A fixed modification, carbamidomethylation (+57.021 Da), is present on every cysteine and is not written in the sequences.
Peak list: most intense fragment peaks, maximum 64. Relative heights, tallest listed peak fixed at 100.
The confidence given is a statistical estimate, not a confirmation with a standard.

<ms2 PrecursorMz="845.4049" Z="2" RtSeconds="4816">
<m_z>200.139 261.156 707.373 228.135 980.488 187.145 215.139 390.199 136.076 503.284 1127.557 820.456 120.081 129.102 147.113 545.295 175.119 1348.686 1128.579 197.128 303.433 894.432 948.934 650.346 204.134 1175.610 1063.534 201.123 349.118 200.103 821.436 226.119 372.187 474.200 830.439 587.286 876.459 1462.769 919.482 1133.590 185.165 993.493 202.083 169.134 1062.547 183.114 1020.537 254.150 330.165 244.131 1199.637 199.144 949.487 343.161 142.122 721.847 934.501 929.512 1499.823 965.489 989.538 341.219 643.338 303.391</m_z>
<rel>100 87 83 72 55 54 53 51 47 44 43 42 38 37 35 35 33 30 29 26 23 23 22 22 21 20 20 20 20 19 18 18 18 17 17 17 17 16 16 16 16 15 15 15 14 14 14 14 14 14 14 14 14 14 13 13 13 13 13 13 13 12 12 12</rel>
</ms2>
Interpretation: ITSNM(ox)FCLGFLEGGK
Estimated confidence: very high, 99%
Formula: C74H116N18O23S2; Monoisotopic mass: 1688.7902 Da; Bond coverage: 11 of 14; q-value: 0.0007; Residues the ladder does not order: I1-T2, S3-M5
Assignments: 120.081 -> imm F | 129.102 -> y1-H2O | 147.113 -> y1 | 187.145 -> a2 | 197.128 -> b2-H2O | 202.083 -> internal-SN | 204.134 -> y2 | 215.139 -> b2 | 244.131 -> y3-NH3 | 261.156 -> y3 | 349.118 -> internal-SNM(ox) | 372.187 -> y4-H2O | 390.199 -> y4 | 503.284 -> y5 | 650.346 -> y6 | 707.373 -> y7 | 820.456 -> y8 | 980.488 -> y9 | 1127.557 -> y10

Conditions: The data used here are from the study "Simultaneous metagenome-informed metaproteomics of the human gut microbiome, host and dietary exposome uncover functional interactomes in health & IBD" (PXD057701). Species in the dataset: Homo sapiens and Mus musculus. Peptides were generated by digestion with trypsin. MS2 fragmentation method: HCD.